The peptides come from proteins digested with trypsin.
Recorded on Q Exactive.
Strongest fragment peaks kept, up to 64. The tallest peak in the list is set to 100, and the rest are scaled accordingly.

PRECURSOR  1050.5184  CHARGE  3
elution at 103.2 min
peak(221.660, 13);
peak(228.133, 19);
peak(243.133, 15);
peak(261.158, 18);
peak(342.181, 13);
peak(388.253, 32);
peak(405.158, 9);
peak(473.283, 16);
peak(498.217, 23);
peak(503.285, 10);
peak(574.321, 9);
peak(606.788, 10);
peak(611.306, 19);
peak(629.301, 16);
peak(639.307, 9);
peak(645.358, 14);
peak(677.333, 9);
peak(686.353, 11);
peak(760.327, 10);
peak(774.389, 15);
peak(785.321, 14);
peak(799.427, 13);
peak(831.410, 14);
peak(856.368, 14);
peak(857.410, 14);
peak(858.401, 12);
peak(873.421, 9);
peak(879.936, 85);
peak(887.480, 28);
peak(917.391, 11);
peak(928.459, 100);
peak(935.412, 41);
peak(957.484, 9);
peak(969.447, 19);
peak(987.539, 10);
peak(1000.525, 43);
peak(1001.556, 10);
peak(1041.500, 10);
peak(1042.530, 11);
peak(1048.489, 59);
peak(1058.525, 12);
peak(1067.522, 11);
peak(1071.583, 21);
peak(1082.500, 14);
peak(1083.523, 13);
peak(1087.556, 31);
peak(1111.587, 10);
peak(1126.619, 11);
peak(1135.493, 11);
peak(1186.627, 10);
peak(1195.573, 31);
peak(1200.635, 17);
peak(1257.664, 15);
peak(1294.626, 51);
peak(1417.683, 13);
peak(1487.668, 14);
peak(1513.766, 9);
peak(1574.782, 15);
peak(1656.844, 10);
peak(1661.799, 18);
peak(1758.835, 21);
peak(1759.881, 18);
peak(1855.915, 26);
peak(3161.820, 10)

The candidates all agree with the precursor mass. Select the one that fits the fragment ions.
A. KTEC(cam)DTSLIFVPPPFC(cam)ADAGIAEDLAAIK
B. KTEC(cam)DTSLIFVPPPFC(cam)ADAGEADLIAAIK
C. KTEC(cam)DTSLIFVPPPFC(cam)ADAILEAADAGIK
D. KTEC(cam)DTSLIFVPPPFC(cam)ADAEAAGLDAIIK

It's C: KTEC(cam)DTSLIFVPPPFC(cam)ADAILEAADAGIK.

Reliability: confident
Explained peaks:
ion	m/z
y4	388.253
y5 +D	503.285
y6 +A	574.321
y7 +A	645.358
y8 +E	774.389
y9 +L	887.480
y12 +DAI	1186.627
y13 +A	1257.664
y14 +C(cam)	1417.683
y16 +PF	1661.799
y16++	831.410
y17++ +P	879.936
y18 +P	1855.915
y18++	928.459
b8	935.412
b9 +I	1048.489
b10 +F	1195.573
b11 +V	1294.626
y20-H2O++	1042.530
b8-H2O	917.391
b11-NH3++	639.307
LE internal	243.133
IF internal	261.158
PPF internal	342.181
PFC(cam) internal	405.158